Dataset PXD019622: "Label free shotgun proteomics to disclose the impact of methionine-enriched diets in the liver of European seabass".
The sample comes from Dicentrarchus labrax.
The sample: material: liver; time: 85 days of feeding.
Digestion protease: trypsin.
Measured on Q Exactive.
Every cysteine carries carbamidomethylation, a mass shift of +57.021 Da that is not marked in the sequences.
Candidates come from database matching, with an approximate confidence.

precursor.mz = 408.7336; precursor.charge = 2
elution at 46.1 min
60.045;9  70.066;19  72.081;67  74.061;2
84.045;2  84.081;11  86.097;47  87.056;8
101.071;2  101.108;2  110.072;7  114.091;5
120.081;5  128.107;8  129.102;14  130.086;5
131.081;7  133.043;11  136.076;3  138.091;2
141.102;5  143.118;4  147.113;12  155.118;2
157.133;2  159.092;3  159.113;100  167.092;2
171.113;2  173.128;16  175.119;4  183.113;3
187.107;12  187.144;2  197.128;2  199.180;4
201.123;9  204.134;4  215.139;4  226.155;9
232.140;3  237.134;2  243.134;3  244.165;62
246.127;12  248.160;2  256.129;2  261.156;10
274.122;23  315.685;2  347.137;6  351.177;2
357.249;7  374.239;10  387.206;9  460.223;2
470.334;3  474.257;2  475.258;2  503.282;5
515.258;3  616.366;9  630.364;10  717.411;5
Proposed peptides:
  SVCLIPK (high, 90%)
Modified residues: only the fixed ones; Precursor mass error: -5.9 ppm; Explained intensity: 72%; Taxon: Dicentrarchus labrax; Observed mass: 815.453 Da; Order taken from the database: S1-V2
Fragment matches: 159.113: a2, 72.081: imm V, 244.165: y2, 86.097: imm L/I, 274.122: internal-CL, 70.066: imm P, 129.102: y1-18, 246.127: internal-CL-28, 147.113: y1, 187.107: b2, 84.081: imm K-17, 133.043: imm C(cam), 630.364: y5, 387.206: internal-CLI, 226.155: y2-18, 60.045: a1, 357.249: y3, 347.137: b3, 130.086: y1-17, 470.334: y4, 315.685: y5(2+), 101.108: imm K, 460.223: b4